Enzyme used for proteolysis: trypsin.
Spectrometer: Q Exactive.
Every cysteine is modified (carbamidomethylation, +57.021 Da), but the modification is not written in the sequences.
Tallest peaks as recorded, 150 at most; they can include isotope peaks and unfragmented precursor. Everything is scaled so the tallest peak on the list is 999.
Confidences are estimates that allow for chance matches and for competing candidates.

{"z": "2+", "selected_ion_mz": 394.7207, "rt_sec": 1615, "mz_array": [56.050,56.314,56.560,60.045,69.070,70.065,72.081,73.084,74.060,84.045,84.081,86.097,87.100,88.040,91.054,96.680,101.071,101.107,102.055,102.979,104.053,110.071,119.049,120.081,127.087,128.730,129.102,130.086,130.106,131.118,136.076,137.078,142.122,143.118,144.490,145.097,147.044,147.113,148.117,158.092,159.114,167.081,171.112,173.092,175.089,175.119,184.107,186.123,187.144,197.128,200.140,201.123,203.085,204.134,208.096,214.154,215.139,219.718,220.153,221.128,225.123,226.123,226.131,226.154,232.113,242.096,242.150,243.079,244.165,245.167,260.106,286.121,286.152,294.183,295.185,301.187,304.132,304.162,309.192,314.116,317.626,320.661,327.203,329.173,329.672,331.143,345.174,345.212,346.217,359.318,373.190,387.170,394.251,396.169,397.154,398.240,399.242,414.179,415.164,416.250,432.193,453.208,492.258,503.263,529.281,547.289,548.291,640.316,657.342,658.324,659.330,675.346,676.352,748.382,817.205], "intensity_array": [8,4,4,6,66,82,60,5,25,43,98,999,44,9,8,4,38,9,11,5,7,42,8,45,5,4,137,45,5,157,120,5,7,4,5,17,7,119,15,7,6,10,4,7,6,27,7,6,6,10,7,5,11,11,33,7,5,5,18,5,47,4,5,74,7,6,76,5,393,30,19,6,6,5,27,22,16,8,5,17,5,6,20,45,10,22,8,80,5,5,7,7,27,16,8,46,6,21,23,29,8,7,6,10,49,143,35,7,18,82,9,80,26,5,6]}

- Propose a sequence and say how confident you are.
  IQMATPK (99%)

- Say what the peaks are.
  imm(P) = 70.065, imm(T) = 74.060, imm(Q-NH3) = 84.045, imm(K-NH3) = 84.081, imm(L/I) = 86.097, imm(L/I)+i = 87.100, imm(Q) = 101.071, imm(K) = 101.107, imm(M) = 104.053, y1-H2O = 129.102, y1-NH3 = 130.086, y1-H2O+i = 130.106, int(AT-CO) = 145.097, y1 = 147.113, y1+i = 148.117, int(AT) = 173.092, int(MA-CO) = 175.089, int(MA) = 203.085, a2 = 214.154, b2-NH3 = 225.123, y2-H2O = 226.154, int(QM-CO) = 232.113, b2 = 242.150, y2 = 244.165, y2+i = 245.167, int(QM) = 260.106, int(MAT-H2O) = 286.121, int(MAT) = 304.132, y3-H2O = 327.203, y6-H2O^2 = 329.173, y6-H2O^2+i = 329.672, int(QMA) = 331.143, y3 = 345.212, y3+i = 346.217, b3 = 373.190, y4-H2O = 398.240, y4-H2O+i = 399.242, y4 = 416.250, int(QMAT) = 432.193, y5-H2O = 529.281, y5 = 547.289, y5+i = 548.291, y6-H2O = 657.342, y6-NH3 = 658.324, y6-NH3+i = 659.330, y6 = 675.346, y6+i = 676.352

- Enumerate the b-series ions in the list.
  b2 and b3.

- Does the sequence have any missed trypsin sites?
  None present.